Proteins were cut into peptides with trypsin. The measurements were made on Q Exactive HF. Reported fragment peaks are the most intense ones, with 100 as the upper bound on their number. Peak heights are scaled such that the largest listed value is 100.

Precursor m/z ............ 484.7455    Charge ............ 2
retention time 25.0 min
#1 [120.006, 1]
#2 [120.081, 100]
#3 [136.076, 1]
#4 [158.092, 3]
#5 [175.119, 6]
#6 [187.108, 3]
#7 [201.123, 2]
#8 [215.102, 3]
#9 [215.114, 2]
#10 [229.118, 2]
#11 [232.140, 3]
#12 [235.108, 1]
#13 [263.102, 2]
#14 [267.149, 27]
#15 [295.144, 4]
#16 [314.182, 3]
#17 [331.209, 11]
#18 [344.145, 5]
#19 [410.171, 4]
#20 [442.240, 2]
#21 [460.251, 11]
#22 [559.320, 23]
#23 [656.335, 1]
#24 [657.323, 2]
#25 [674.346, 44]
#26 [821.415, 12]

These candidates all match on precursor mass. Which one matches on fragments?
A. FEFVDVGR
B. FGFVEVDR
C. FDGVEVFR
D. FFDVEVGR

FFDVEVGR, candidate D. Ion types: b and y; matched: 4 for A, 2 for B, 3 for C and 9 for D.

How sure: high
Peak labels: 175.119 is y1, 232.140 is y2, 331.209 is y3, 460.251 is y4, 559.320 is y5, 674.346 is y6, 821.415 is y7, 295.144 is b2, 410.171 is b3, 158.092 is y1-NH3, 215.114 is y2-NH3, 314.182 is y3-NH3, 442.240 is y4-H2O, 656.335 is y6-H2O, 657.323 is y6-NH3, 267.149 is a2, 187.108 is internal-DV-CO, 201.123 is internal-VE-CO, 215.102 is internal-DV, 229.118 is internal-VE, 235.108 is internal-FD-CO, 263.102 is internal-FD, 344.145 is internal-DVE, 120.081 is immonium F